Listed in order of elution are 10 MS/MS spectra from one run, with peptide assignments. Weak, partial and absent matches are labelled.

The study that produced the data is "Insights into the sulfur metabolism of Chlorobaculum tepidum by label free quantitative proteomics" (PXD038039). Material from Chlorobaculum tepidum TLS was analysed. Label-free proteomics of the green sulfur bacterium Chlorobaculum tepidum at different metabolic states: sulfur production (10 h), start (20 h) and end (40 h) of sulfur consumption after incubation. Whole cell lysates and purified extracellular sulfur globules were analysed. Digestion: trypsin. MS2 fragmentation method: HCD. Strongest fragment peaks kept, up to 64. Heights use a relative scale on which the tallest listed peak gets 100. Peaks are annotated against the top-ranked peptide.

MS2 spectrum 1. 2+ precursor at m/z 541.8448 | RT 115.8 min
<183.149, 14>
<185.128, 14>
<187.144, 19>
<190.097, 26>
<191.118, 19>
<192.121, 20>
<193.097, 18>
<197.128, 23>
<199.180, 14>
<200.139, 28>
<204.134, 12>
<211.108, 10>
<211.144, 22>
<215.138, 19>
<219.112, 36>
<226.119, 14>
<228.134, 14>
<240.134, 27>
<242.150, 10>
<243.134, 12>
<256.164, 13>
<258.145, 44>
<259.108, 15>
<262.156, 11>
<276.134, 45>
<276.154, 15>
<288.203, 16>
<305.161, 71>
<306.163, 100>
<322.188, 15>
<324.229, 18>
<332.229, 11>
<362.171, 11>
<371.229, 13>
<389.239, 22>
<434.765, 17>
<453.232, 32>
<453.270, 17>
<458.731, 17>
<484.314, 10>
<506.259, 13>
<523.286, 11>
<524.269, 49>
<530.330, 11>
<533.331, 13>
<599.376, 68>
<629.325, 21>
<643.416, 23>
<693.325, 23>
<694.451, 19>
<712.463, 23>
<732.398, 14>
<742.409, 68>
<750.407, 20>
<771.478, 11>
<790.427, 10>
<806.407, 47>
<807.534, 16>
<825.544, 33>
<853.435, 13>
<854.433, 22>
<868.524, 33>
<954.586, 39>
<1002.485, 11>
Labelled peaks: 240.134 -> b2-18, 258.145 -> b2, 276.154 -> y2, 324.229 -> int. LLP, 371.229 -> b3, 389.239 -> y3, 453.270 -> int. ELLP, 484.314 -> b4, 533.331 -> precursor-17^2, 599.376 -> y5, 694.451 -> b6, 712.463 -> y6, 807.534 -> b7, 825.544 -> y7, 954.586 -> y8
Putative IDs:
* KELLPILEK (confidence 99%)
Modifications: none

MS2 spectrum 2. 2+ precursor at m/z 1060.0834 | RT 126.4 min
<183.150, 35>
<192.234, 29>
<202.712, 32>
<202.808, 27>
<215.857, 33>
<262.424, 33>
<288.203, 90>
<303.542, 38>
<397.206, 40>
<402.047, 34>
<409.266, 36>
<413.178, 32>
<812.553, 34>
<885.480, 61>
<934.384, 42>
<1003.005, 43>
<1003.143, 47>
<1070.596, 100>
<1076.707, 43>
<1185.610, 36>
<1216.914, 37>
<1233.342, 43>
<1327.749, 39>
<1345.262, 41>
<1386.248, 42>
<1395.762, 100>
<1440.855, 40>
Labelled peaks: 288.203 -> y2, 397.206 -> int. PLGE, 885.480 -> y8, 1070.596 -> y10, 1395.762 -> y13
Putative IDs:
* VINPLGEPIDGKGPINTDIR as its M+1 isotope (confidence 90%)
Modifications: none

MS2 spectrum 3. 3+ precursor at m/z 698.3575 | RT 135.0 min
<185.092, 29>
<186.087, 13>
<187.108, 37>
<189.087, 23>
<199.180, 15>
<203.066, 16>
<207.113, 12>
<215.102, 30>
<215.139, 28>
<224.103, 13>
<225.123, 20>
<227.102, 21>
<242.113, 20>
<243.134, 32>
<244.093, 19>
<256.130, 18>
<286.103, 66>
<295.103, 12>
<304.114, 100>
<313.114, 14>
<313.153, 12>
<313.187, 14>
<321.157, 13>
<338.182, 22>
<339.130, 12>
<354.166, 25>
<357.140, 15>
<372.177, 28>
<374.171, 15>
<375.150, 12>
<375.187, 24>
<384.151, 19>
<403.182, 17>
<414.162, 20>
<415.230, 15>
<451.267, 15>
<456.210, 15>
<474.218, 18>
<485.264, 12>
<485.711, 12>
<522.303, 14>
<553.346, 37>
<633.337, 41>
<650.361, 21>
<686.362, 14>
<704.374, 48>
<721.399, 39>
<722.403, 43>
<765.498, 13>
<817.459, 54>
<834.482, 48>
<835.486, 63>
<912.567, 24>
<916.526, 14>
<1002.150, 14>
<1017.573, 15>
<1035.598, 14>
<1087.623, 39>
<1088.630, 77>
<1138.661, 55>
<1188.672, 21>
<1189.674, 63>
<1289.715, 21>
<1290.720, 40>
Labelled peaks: 189.087 -> b2, 244.093 -> int. AGD, 256.130 -> int. TAT[Dehydrated], 286.103 -> b3-18, 304.114 -> b3, 313.187 -> int. LAQ, 321.157 -> y2-17, 338.182 -> y2, 375.150 -> int. DGTT, 375.187 -> a4, 403.182 -> b4, 451.267 -> y3, 456.210 -> b5-18, 474.218 -> b5, 522.303 -> y4, 633.337 -> y5-17, 650.361 -> y5, 704.374 -> y6-17, 721.399 -> y6, 817.459 -> y7-17, 834.482 -> y7, 916.526 -> y8-17, 1087.623 -> y10, 1188.672 -> y11, 1289.715 -> y12
Putative IDs:
* TSDVAGDGTTTAT[Dehydrated]VLAQAIYR (confidence 75%)
* TSDVAGDGTTT[Dehydrated]ATVLAQAIYR (confidence 10%)
Positional isomers that this scan does not fully resolve.

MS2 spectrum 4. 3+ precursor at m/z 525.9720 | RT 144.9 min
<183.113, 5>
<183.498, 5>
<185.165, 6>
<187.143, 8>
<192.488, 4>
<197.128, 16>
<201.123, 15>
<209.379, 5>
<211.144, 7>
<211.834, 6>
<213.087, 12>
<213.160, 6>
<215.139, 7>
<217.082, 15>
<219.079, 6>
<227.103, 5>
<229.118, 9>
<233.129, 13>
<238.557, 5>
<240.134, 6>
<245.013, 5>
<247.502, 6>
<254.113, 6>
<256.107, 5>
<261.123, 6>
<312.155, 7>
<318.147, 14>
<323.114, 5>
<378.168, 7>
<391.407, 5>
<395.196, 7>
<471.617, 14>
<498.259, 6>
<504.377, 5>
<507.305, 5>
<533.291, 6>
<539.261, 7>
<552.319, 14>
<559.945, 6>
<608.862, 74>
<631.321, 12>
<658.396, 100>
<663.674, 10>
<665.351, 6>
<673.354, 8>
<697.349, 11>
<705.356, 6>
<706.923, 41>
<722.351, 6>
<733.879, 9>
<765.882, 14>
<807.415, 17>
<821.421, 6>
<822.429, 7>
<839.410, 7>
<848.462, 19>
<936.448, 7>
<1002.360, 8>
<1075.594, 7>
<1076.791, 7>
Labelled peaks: 185.165 -> int. VL-28, 197.128 -> int. PV, 213.160 -> int. VL, 233.129 -> a2, 261.123 -> b2, 471.617 -> y13^3, 552.319 -> y10^2, 608.862 -> y11^2, 658.396 -> y12^2, 706.923 -> y13^2, 848.462 -> y8, 1075.594 -> b9
Putative IDs:
* YPVLVRPSYVLGGR (confidence 90%)
Modifications: none

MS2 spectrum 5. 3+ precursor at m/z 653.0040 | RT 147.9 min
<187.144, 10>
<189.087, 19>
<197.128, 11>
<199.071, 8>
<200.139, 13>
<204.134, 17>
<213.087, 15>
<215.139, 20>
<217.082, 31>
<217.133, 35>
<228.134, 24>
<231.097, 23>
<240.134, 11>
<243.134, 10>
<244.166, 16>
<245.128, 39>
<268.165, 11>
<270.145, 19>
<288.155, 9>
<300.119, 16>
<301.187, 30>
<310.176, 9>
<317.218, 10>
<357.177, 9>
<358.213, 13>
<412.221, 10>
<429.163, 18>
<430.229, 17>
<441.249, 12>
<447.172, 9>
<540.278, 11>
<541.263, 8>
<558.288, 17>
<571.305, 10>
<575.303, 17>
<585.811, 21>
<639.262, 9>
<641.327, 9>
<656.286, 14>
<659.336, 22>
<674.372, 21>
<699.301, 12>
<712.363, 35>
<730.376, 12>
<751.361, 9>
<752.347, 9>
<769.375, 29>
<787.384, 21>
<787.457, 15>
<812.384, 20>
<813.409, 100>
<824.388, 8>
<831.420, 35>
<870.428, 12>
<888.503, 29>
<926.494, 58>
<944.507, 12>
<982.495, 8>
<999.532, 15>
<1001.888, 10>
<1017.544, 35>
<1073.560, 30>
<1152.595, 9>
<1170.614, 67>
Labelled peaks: none made
Putative IDs: unassigned

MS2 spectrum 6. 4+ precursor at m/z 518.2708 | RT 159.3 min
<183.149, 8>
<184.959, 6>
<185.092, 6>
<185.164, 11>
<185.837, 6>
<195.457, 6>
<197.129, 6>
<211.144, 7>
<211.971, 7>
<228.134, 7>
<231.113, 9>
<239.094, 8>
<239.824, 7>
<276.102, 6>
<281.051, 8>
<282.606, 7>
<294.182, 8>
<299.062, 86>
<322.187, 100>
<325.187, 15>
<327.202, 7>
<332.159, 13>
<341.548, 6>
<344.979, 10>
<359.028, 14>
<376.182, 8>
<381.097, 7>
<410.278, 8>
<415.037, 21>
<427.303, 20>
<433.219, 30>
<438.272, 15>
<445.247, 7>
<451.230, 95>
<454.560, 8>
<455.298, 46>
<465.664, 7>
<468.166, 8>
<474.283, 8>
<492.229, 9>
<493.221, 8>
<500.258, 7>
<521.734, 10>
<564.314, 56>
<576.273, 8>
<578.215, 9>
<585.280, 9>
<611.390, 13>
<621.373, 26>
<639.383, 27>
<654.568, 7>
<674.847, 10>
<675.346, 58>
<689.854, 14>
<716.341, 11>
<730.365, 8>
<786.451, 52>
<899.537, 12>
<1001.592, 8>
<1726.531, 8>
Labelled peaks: 185.092 -> int. PS, 211.144 -> b2-17, 228.134 -> int. NI, 322.187 -> y2, 325.187 -> b3-17, 327.202 -> int. VNI, 332.159 -> int. PSF, 381.097 -> int. SPGD[Cation:Al], 427.303 -> a4, 433.219 -> y3-18, 438.272 -> b4-17, 445.247 -> int. IPSF, 451.230 -> y3, 455.298 -> b4, 493.221 -> y8^2, 564.314 -> y4, 611.390 -> a6, 621.373 -> b6-18, 639.383 -> b6, 675.346 -> y5-17, 689.854 -> b13^2, 716.341 -> y12^2, 786.451 -> b7, 899.537 -> b8
Putative IDs:
* KVNIPSFLVSPGDQIEFR + an aluminium ion in place of three protons (+23.958 Da) (site open) (confidence 90%)

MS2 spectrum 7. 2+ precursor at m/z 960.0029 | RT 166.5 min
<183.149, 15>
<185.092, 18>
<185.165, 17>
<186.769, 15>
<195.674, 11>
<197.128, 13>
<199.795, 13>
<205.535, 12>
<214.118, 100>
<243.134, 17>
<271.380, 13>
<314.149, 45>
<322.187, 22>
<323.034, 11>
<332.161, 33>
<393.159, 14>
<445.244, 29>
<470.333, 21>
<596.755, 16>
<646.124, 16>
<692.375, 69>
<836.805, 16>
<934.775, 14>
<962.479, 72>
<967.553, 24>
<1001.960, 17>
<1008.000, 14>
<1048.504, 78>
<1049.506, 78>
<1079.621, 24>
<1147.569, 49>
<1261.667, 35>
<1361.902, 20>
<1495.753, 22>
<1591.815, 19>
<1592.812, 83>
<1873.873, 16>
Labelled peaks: 214.118 -> b2, 322.187 -> y2, 332.161 -> int. PSF, 962.479 -> y8, 1049.506 -> y9, 1261.667 -> y11, 1495.753 -> y13, 1592.812 -> y14
Putative IDs:
* VNIPSFLVSPGDQ[Deamidated]IEFR (confidence 45%)

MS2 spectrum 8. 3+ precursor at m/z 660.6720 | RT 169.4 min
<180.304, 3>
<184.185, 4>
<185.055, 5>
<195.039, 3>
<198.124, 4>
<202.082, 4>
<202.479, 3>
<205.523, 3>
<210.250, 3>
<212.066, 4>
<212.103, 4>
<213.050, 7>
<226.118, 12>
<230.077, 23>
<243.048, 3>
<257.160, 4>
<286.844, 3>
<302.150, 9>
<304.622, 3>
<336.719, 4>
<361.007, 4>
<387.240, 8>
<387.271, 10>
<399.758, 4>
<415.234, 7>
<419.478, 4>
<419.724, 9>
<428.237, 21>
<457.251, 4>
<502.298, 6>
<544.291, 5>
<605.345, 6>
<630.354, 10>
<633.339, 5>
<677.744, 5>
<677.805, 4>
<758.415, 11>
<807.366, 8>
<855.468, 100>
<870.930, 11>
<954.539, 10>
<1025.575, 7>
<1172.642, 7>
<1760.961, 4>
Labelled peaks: 198.124 -> int. PQ-28, 202.082 -> a2, 212.066 -> b2-18, 213.050 -> b2-17, 226.118 -> int. PQ, 230.077 -> b2, 257.160 -> y2-17, 302.150 -> int. PFG, 387.271 -> y3, 415.234 -> int. PFGL, 419.724 -> y7-17^2, 428.237 -> y7^2, 502.298 -> y4, 630.354 -> y5, 633.339 -> int. PFGLFA, 758.415 -> y6, 807.366 -> b7, 855.468 -> y7, 954.539 -> y8, 1025.575 -> y9, 1172.642 -> y10
Putative IDs:
* DNYPFGLFAVPQQDIVR as its M+1 isotope (confidence 99%)
Modifications: none

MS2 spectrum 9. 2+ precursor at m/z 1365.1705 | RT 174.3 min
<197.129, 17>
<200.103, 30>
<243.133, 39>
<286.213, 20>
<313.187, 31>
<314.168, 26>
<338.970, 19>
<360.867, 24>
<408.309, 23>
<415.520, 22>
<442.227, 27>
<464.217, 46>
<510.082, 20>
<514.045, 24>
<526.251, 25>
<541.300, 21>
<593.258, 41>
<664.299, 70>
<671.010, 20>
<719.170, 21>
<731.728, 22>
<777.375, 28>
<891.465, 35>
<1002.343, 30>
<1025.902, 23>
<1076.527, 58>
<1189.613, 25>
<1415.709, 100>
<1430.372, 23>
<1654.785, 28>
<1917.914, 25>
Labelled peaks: 200.103 -> int. AQ, 243.133 -> b2, 313.187 -> int. IAQ, 314.168 -> b3, 442.227 -> b4, 464.217 -> y4, 526.251 -> int. PEIGE, 541.300 -> b5, 593.258 -> y5, 664.299 -> y6, 777.375 -> y7, 1076.527 -> y10, 1189.613 -> y11, 1415.709 -> y13
Putative IDs:
* EIAQVGTISANNDPEIGELIAEAMDK as its M+1 isotope (confidence 85%)
Modifications: none

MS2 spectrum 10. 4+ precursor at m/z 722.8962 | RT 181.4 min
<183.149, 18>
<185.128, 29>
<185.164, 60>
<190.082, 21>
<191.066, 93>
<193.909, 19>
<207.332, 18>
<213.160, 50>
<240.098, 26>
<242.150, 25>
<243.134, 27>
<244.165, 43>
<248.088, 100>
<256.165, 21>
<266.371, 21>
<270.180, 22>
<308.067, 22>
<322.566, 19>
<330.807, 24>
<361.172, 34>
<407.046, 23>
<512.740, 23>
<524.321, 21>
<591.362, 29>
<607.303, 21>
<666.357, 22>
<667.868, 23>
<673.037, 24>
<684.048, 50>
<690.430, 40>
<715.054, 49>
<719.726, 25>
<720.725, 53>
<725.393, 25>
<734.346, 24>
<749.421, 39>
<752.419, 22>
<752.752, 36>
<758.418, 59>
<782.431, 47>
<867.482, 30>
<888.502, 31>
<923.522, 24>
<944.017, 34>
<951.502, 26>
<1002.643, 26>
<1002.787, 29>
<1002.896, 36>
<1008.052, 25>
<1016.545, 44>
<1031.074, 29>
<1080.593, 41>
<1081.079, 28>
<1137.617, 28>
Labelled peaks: 185.164 -> a2, 191.066 -> y2, 213.160 -> b2, 242.150 -> int. ALG, 248.088 -> y3, 256.165 -> int. LAA, 361.172 -> y4, 591.362 -> b5, 690.430 -> b6, 720.725 -> b19^3, 758.418 -> b20^3, 944.017 -> b17-17^2, 1016.545 -> b18^2
Putative IDs:
* VLLQHVGFRPADKEALEQQILAALGGN[Deamidated] (confidence 80%)